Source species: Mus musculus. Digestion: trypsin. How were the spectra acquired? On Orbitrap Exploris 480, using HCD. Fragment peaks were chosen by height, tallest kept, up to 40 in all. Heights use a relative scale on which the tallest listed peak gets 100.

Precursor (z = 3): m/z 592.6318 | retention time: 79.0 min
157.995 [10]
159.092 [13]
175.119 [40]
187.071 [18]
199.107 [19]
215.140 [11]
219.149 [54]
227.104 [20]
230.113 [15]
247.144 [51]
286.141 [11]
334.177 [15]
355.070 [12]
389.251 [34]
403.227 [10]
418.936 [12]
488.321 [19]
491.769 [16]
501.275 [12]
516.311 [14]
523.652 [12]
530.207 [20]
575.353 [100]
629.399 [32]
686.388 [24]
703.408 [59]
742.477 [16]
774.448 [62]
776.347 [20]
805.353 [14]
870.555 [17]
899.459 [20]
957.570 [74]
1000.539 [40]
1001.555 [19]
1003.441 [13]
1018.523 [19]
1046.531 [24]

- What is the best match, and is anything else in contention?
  {"VFVGEEDPEAQSVTLR": "99%"}

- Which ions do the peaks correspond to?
  * 175.119 = y1 +R
* 389.251 = y3 +TL
* 488.321 = y4 +V
* 575.353 = y5 +S
* 703.408 = y6 +Q
* 774.448 = y7 +A
* 1000.539 = y9 +PE
* 247.144 = b2 +VF
* 776.347 = b7
* 686.388 = y6-NH3
* 491.769 = y9-H2O 2+
* 219.149 = a2
* 187.071 = int(GE)
* 199.107 = int(PE-CO)
* 215.140 = int(TL)
* 227.104 = int(PE)
* 286.141 = int(VGE)

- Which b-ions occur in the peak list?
  b2 and b7.

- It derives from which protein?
  Fermitin family homolog 3 (Fermt3, Q8K1B8), residues 20 to 35.

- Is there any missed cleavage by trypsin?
  No missed cleavages.